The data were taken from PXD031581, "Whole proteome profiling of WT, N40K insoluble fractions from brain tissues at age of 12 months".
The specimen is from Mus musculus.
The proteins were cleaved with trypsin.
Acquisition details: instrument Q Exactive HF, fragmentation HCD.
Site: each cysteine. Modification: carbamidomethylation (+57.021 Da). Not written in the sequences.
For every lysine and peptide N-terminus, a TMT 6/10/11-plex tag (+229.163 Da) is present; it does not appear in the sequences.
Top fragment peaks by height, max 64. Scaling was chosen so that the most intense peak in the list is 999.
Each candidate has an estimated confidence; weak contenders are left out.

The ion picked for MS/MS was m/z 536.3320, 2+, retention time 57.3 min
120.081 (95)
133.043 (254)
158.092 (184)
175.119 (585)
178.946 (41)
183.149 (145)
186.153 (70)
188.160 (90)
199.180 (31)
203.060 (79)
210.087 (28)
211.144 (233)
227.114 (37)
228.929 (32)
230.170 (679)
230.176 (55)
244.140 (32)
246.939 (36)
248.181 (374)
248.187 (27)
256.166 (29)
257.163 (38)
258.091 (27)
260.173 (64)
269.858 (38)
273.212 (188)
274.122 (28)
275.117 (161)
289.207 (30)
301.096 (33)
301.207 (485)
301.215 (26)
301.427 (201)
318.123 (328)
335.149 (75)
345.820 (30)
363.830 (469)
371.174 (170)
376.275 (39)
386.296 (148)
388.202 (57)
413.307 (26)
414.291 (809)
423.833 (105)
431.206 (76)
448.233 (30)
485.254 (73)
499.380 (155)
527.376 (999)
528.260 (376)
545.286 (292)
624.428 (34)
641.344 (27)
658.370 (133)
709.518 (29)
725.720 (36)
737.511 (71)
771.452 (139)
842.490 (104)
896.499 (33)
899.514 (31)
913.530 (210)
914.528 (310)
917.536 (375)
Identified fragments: 133.04 is imm C(cam) | 158.09 is y1-NH3 | 175.12 is y1 | 183.15 is internal LP-CO | 211.14 is internal LP | 230.17 is cleaved tag | 273.21 is a1 | 274.12 is internal LC | 301.21 is b1 | 318.12 is y2-NH3 | 335.15 is y2 | 371.17 is internal PLC | 386.30 is a2 | 414.29 is b2 | 431.21 is y3-NH3 | 448.23 is y3 | 499.38 is a3 | 527.38 is b3 | 528.26 is y4-NH3 | 545.29 is y4 | 624.43 is b4 | 641.34 is y5-NH3 | 658.37 is y5 | 709.52 is a5 | 737.51 is b5 | 771.45 is y6
Match: ALLPLCR
How sure: almost certain
PTMs: only the fixed ones; Molecular formula: C45[13C]4H87N12[15N]O11S; Theoretical neutral mass: 1070.6473 Da; Precursor error: +2.0 ppm; Matched intensity: 65%; Bond coverage: 6 of 6; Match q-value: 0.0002; Source protein: Dual specificity protein phosphatase 15 (Dusp15, Q8R4V2); Species: Mus musculus; Residues the ladder does not order: none